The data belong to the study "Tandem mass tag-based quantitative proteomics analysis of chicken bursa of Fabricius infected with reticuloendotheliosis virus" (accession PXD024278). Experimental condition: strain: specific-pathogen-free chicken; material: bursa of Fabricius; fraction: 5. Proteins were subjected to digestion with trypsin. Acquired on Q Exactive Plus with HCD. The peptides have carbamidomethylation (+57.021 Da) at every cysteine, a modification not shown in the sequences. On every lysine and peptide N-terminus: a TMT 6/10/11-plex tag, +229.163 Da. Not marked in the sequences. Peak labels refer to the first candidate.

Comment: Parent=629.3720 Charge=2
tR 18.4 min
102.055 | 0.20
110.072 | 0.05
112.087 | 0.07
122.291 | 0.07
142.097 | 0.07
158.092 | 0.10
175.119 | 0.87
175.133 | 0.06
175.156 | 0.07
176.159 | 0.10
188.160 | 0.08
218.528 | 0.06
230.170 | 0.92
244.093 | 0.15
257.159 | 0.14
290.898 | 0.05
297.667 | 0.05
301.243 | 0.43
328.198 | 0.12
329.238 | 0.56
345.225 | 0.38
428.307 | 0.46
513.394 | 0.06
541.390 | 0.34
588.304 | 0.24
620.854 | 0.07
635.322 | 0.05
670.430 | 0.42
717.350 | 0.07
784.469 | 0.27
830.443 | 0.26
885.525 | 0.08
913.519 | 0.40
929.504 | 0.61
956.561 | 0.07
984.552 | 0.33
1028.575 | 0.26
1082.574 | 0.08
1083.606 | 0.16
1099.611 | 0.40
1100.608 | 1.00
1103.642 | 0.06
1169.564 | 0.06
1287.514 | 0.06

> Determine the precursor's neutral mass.
1256.729 Da, obtained as 2 × (m/z − 1.00728).

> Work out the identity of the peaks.
102.055,Imm-E
112.087,Imm-R-NH3
158.092,y1-NH3
175.119,y1
230.170,tag ion
244.093,internal EN
257.159,y2-NH3
301.243,a1
328.198,y3-NH3
329.238,b1
345.225,y3
428.307,b2
513.394,a3
541.390,b3
588.304,y5
620.854,precursor-NH3^2
670.430,b4
717.350,y6
784.469,b5
830.443,y7
885.525,a6
913.519,b6
929.504,y8
956.561,a7
984.552,b7
1083.606,b8

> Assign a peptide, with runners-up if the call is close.
VVLENEAVR (prob. 99%)

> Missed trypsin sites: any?
None were missed.

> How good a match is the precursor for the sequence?
Since the calculated m/z is 629.3718, the error works out to +0.2 ppm.

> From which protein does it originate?
Coatomer subunit gamma (COPG2, A0A8V0XLV1), residues 460 to 468.

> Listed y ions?
y1, y3, y5, y6, y7 and y8.